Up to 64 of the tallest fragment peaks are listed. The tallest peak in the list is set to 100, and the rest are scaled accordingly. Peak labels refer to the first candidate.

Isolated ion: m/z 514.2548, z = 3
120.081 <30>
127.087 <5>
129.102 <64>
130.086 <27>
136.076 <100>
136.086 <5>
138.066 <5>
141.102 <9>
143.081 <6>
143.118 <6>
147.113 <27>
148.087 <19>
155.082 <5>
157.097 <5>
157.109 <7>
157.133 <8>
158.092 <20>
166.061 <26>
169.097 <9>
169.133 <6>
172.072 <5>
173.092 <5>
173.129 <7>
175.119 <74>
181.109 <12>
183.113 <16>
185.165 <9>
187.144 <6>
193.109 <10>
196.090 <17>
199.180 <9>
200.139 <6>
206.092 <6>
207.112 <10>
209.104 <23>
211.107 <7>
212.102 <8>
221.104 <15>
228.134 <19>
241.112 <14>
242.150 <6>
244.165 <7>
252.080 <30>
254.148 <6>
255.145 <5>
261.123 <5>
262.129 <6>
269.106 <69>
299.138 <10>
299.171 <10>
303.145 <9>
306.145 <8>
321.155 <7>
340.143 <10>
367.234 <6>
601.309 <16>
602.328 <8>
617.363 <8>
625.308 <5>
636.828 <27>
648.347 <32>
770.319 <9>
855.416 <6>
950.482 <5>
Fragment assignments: 136.076 (Y immonium), 175.119 (y1), 269.106 (b2), 648.347 (y6), 636.828 (y11(2+)), 158.092 (y1-17), 601.309 (y10(2+)), 241.112 (a2), 340.143 (b3), 212.102 (PGG internal), 306.145 (AAY internal), 157.109 (y1-18), 321.155 (y2-17), 206.092 (b4(2+)), 950.482 (y8-17)
Possible identities: {"MHAAYYRPGGVYR": "fairly confident, 90%"}
Elemental formula: C70H101N21O17S
Calculated monoisotopic mass: 1539.7405 Da
Share of listed intensity explained: 41%
Cleavages seen: 5 of 12
Measured neutral mass: 1539.743 Da
Residues whose order the peaks leave open: M1-H2, Y5-R7, P8-Y12

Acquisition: Conditions of this sample: organism: wastewater treatment plant microbial community; extract: total protein, tryptic peptides. The peptides come from proteins digested with trypsin. Tandem mass spectra were obtained on Q Exactive Plus by means of HCD fragmentation.